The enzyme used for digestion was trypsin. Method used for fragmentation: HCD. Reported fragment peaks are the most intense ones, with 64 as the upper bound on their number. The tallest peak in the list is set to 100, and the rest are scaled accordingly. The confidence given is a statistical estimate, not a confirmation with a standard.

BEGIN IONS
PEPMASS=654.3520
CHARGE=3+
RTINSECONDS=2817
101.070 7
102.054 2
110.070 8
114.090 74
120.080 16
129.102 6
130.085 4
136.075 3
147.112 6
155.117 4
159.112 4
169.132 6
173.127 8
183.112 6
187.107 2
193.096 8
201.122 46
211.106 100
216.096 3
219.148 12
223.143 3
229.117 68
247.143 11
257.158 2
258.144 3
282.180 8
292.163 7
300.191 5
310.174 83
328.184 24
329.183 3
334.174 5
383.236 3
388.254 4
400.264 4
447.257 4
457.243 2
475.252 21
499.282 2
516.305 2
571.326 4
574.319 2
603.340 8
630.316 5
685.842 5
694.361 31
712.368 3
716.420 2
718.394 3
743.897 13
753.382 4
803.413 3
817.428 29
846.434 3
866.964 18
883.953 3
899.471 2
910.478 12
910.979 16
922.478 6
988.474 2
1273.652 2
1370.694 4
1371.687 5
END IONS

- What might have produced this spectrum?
  (ac)-VSVFVPPRDGFFGNPRK [firm]

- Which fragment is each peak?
  * 147.112 = y1
* 400.264 = y3
* 571.326 = y5
* 718.394 = y6
* 922.478 = y8
* 694.361 = y12^2+
* 743.897 = y13^2+
* 817.428 = y14^2+
* 866.964 = y15^2+
* 910.478 = y16^2+
* 229.117 = b2
* 328.184 = b3
* 475.252 = b4
* 574.319 = b5
* 129.102 = y1-H2O
* 130.085 = y1-NH3
* 383.236 = y3-NH3
* 1370.694 = y12-NH3
* 685.842 = y12-NH3^2+
* 211.106 = b2-H2O
* 310.174 = b3-H2O
* 457.243 = b4-H2O
* 114.090 = a1
* 201.122 = a2
* 300.191 = a3
* 447.257 = a4
* 159.112 = int SV-CO
* 187.107 = int SV
* 219.148 = int VF-CO
* 247.143 = int VF
* 334.174 = int SVF
* 120.080 = imm. F
* 910.979 = y16^2+ isotope
* 1371.687 = y12-NH3 isotope

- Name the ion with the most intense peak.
  m/z: 211.106 | Ion: b2-H2O | Description: the first 2 residues (VS), charge 1+ after loss of water

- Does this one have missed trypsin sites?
  Yes, 2: after R8 and R16.

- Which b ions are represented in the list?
  b2, b3, b4 and b5.

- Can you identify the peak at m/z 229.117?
  That's b2 at m/z 229.117, in other words the first 2 residues (VS), charge 1+.